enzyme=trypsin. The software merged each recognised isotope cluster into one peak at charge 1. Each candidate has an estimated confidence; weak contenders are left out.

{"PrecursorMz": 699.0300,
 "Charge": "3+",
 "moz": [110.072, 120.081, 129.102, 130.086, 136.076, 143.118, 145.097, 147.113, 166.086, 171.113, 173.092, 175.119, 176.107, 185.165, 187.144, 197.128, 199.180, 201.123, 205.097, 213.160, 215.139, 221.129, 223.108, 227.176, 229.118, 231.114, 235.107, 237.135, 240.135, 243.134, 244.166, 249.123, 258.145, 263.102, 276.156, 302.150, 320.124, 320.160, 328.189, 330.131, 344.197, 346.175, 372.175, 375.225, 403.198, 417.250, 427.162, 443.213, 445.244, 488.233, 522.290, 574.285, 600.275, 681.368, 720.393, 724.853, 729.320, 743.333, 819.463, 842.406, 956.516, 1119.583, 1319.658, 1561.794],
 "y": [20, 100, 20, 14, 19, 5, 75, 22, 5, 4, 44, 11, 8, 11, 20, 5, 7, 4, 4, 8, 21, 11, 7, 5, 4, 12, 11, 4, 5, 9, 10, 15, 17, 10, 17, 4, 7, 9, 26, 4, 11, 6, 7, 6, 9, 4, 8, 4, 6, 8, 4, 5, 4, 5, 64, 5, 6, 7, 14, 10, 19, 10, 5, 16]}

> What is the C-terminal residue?
Lysine [K].

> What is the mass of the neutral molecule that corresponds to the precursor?
2094.068 Da, where the mass equals 3 times (m/z − 1.00728).

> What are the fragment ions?
147.113 is y1 +K, 276.156 is y2 +E, 375.225 is y3 +V, 522.290 is y4 +F, 720.393 is y6 +PT, 819.463 is y7 +V, 956.516 is y8 +H, 1119.583 is y9 +Y, 1319.658 is y11 +EA, 724.853 is y12++ +E, 1561.794 is y13 +L, 173.092 is b2 +TA, 320.160 is b3 +F, 129.102 is y1-H2O, 130.086 is y1-NH3, 258.145 is y2-H2O, 302.150 is b3-H2O, 403.198 is b4-H2O, 145.097 is a2, 187.144 is internal-TI-CO, 197.128 is internal-VP, 199.180 is internal-IL-CO, 201.123 is internal-VE-CO, 215.139 is internal-TI, 221.129 is internal-FT-CO, 227.176 is internal-IL, 229.118 is internal-VE, 231.114 is internal-FT-H2O, 235.107 is internal-AY, 237.135 is internal-HV, 243.134 is internal-LE, 249.123 is internal-FT, 330.131 is internal-EEA, 346.175 is internal-PTF, 372.175 is internal-LEE, 443.213 is internal-LEEA, 445.244 is internal-VPTF, 574.285 is internal-PTFVE, 110.072 is immonium H, 120.081 is immonium F, 136.076 is immonium Y

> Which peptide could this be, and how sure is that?
1) TAFTILEEAYHVPTFVEK, 99%

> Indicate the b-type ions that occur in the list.
b2 and b3.

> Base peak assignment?
m/z 120.081 is identified as immonium F, representing the immonium ion of phenylalanine.

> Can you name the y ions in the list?
y1, y2, y3, y4, y6, y7, y8, y9, y11, y12 and y13.